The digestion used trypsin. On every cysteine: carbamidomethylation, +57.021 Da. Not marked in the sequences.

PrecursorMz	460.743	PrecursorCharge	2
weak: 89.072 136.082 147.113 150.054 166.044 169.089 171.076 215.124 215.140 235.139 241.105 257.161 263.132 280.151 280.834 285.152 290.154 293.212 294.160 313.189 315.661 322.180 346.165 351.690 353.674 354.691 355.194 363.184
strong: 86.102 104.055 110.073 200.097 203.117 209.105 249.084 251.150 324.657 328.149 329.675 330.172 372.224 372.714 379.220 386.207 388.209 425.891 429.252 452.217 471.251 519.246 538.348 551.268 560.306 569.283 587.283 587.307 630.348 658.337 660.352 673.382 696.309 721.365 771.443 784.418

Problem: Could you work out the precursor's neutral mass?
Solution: Computed: 919.471 Da. Method: (m/z − 1.00728) × 2.

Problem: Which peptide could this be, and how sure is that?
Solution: AQLHHAIM (99%)

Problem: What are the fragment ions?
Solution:
  150.054 y1
  263.132 y2
  471.251 y4
  721.365 y6
  200.097 b2
  313.189 b3
  587.307 b5
  294.160 b5++
  658.337 b6
  329.675 b6++
  771.443 b7
  386.207 b7++
  569.283 b5-H2O
  285.152 b5-H2O++
  630.348 a6
  452.217 parent-NH3++
  346.165 internal HHA
  388.209 internal LHH
  104.055 imm M
  110.073 imm H

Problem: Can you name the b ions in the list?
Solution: b2, b3, b5, b6 and b7.

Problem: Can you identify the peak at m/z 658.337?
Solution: Assignment for m/z 658.337: b6, i.e. the first 6 residues (AQLHHA), charge 1+.

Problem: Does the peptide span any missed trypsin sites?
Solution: None were missed.